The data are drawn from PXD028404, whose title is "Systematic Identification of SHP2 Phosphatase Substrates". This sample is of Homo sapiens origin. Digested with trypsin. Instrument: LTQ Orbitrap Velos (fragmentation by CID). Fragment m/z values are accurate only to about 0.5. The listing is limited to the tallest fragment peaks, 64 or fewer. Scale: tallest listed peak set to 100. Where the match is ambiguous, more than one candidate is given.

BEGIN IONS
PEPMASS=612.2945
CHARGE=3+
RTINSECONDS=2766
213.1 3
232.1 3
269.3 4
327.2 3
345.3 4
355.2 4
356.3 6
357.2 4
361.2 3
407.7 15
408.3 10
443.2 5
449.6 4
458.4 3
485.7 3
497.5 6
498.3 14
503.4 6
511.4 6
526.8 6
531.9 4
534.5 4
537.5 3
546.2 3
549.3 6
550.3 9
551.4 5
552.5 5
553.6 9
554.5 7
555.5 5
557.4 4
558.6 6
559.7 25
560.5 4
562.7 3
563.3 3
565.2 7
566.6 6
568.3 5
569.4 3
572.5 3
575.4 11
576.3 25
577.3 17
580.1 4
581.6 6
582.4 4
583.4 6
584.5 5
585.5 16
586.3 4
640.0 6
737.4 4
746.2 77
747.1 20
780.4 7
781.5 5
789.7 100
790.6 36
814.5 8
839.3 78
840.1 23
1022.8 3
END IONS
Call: SAVSPDLHITPIY(+79.97)EGR (0.99)
Modifications: phosphorylation on Y13
Molecular formula: C78H124N21O28P
Calculated monoisotopic mass: 1833.8662 Da
Intensity explained: 47%
Bonds covered: 7 of 15
Marked peaks: 232.1 y2+ | 327.2 b4-H2O+ | 345.3 b4+ | 361.2 y3+ | 407.7 y6++ | 511.4 b10++ | 557.4 b6+ | 559.7 b11++ or y14+++ | 640.0 y10++ | 746.2 y12++ | 789.7 y13++ | 814.5 y6+ | 839.3 y14++